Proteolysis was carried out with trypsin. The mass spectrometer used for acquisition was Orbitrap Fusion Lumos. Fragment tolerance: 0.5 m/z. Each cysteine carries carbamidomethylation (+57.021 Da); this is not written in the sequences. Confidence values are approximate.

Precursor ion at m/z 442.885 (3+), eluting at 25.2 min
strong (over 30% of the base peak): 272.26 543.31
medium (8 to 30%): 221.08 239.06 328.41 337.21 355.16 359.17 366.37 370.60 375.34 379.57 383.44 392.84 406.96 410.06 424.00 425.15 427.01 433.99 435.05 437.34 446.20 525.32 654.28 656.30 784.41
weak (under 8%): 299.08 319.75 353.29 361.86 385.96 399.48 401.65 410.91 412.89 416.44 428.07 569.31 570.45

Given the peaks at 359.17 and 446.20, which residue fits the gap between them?
The spacing comes out at 87.03. That corresponds to serine (S), residue mass 87.03.

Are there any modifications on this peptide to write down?
No.

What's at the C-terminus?
It is arginine (R).

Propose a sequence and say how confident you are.
KHSSESQPSSPR [very high, 99%]

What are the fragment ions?
y2	272.26
y3	359.17
y4	446.20
y5	543.31
b3	353.29
b4(2+)	221.08
b5	569.31
b6	656.30
b7	784.41
b7(2+)	392.84
y5-18	525.32
y6-17	654.28
b6-18(2+)	319.75